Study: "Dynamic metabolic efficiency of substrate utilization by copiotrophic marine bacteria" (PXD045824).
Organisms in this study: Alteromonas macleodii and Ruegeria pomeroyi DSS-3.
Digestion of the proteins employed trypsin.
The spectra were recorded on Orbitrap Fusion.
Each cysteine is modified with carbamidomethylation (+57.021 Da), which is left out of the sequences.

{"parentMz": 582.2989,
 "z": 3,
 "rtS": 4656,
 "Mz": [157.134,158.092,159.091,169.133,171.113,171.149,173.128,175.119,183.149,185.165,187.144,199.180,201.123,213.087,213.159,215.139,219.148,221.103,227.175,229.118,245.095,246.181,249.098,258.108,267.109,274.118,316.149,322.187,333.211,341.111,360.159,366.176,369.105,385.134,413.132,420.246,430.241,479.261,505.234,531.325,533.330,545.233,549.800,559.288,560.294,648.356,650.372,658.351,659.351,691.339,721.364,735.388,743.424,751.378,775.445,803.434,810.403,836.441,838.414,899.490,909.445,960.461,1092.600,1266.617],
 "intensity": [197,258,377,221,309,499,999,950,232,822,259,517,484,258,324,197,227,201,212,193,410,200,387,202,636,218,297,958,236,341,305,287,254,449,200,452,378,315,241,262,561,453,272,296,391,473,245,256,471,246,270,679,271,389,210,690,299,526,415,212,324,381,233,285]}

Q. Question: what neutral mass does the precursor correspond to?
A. The expression (m/z − 1.00728) × 3 evaluates to 1743.875 Da.

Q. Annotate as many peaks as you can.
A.
a2: 185.165
b2: 213.159
y2: 246.181
internal SDL: 316.149
y3: 333.211
internal VEH: 366.176
y4: 420.246
b4: 479.261
y5: 533.330
y6: 648.356
b6: 691.339
y7: 735.388
y8: 836.441
b7: 838.414
b8: 909.445
y12: 1266.617

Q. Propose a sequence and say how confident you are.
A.
#1 LVEHPDFATSDLSSVK (99%)